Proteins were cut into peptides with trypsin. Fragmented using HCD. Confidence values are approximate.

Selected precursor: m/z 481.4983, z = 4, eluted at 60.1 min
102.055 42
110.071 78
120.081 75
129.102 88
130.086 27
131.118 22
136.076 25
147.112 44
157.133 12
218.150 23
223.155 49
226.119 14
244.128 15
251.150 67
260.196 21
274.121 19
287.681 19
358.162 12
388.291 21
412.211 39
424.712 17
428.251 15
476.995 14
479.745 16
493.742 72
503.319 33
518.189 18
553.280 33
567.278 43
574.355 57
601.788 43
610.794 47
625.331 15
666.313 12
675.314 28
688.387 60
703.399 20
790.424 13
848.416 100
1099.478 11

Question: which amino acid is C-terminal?
It is lysine (K).

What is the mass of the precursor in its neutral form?
1921.964 Da, calculated as (m/z − 1.00728) × 4.

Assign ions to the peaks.
y(1) 147.112, y(2) 260.196, y(3) 388.291, y(4) 503.319, y(5) 574.355, y(5) 2+ 287.681, y(6) 703.399, y(7) 790.424, b(2) 251.150, b(7) 2+ 412.211, b(8) 2+ 493.742, b(9) 2+ 567.278, b(10) 2+ 610.794, b(11) 2+ 675.314, y(1)-H2O 129.102, y(1)-NH3 130.086, b(10)-H2O 2+ 601.788, b(11)-H2O 2+ 666.313, a(2) 223.155, parent-H2O 4+ 476.995, int(DK) 244.128, int(ADKI) 428.251, E immonium 102.055, H immonium 110.071, F immonium 120.081, Y immonium 136.076

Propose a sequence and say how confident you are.
HLSSQNRYFSEADKIK
Est. probability: 99%

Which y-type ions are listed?
y1, y2, y3, y4, y5, y6 and y7.

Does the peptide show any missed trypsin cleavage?
missed=2; after R7 and K14.